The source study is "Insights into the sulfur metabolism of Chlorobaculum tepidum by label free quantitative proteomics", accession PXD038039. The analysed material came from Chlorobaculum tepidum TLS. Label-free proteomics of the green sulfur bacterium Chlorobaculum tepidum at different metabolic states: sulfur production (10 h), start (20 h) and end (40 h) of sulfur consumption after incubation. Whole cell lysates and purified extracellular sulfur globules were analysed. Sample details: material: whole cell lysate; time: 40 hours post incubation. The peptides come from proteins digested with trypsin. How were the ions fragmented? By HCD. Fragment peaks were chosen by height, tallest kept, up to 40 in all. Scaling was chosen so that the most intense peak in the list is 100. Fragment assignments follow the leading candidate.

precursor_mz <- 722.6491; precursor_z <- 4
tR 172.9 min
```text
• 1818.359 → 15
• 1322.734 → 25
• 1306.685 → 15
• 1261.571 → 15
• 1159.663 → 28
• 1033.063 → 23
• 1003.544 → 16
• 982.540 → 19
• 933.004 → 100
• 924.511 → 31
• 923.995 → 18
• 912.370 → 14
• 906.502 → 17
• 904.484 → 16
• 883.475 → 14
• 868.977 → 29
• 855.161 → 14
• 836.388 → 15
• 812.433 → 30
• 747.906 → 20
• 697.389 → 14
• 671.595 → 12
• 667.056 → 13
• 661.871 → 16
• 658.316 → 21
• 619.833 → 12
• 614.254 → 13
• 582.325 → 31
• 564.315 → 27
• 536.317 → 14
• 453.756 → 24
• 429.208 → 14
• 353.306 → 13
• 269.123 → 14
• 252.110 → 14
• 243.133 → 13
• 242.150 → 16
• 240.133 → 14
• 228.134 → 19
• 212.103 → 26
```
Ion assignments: y10 at 1159.663, y11 at 1322.734, y11^2+ at 661.871, y12^2+ at 697.389, y13^2+ at 747.906, y14^2+ at 812.433, y15^2+ at 868.977, y17^2+ at 933.004, y18^2+ at 982.540, y19^2+ at 1033.063, y25^3+ at 906.502, b6 at 582.325, b9 at 924.511, y17-18^2+ at 923.995, b6-18 at 564.315, int(PN) at 212.103, int(VGA) at 228.134, int(IQ) at 242.150, int(LE) at 243.133, int(GPN) at 269.123, int(GKNE) at 429.208
Putative IDs:
#1 IGPNSIIQTVGALETAYGKNETEKLLK, probability 90%
Modifications: none
Calculated mass: 2886.5702 Da
Matched intensity: 65%
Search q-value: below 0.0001
Protein match: Bacteriochlorophyll synthase, 23 kDa subunit (bchJ, H2VFJ8)
Position in protein: 8-34
Taxon: Chlorobaculum tepidum